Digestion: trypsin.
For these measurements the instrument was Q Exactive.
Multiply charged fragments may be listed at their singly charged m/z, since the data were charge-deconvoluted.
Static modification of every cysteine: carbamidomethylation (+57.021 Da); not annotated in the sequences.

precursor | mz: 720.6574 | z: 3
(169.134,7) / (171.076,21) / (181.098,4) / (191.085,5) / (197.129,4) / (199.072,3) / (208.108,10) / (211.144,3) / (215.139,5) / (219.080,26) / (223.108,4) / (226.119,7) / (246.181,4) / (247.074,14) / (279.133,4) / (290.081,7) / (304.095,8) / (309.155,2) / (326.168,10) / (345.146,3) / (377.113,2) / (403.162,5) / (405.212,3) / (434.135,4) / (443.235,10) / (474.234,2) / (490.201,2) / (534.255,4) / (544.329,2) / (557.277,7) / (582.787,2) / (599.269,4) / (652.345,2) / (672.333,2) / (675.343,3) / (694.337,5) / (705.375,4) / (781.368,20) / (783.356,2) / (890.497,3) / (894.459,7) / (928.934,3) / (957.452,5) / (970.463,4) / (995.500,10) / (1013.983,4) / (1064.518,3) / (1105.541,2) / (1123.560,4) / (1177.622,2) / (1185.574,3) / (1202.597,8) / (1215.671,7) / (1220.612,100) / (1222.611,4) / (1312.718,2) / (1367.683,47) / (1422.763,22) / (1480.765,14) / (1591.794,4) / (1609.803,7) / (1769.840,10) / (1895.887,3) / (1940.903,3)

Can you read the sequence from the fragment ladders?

For the precursor at m/z 720.6574 in charge state 3+, the neutral mass is 2158.950 Da.

Stepping through the y ions from the C-terminus, beginning from water plus a proton (19.018):
y ion 443.235: +424.217 = an unresolved gap
y ion 557.277: +114.042 = N
y ion 694.337: +137.060 = H
y ion 781.368: +87.031 = S
y ion 894.459: +113.091 = L/I
y ion 995.500: +101.041 = T
y ion 1123.560: +128.060 = Q
y ion 1220.612: +97.052 = P
y ion 1367.683: +147.071 = F
y ion 1480.765: +113.082 = L/I
y ion 1609.803: +129.038 = E
y ion 1769.840: +160.037 = C(+57.02)
Between the last y ion and the whole peptide (MH+): 390.12 = an unresolved gap

In the b series, reading runs from the N-terminus and begins at a proton (1.007):
b2 247.074: +246.067 = a gap that fits D + M (order open)
b3 304.095: +57.021 = G

Across the two ladders, b 304.095 to the complement of y 1769.840: 87.03 = S

Reading, N- to C-terminus: [gap 246.067]GSCELFPQTLSHN[gap 424.217] (unresolved stretches are given as masses). I and L are not distinguished.

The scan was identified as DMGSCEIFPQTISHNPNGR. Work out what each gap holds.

246.067 = DM (calculated 246.067)
424.217 = PNGR (calculated 424.218)
The whole peptide comes to 2158.952 Da, against 2158.950 measured.

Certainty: almost certain, 99%
Explained peaks: 197.129 = TI-H2O internal, 215.139 = TI internal, 219.080 = a2, 226.119 = PQ internal, 247.074 = b2, 290.081 = CE internal, 304.095 = b3, 377.113 = SCE internal, 403.162 = CEI internal, 434.135 = GSCE internal, 443.235 = y4, 474.234 = FPQT internal, 557.277 = y5, 675.343 = y12-H2O++, 694.337 = y6, 781.368 = y7, 894.459 = y8, 928.934 = y16++, 957.452 = y17++, 995.500 = y9, 1105.541 = y10-H2O, 1123.560 = y10, 1202.597 = y11-H2O, 1220.612 = y11, 1367.683 = y12, 1480.765 = y13, 1591.794 = y14-H2O, 1609.803 = y14, 1769.840 = y15, 1895.887 = y17-H2O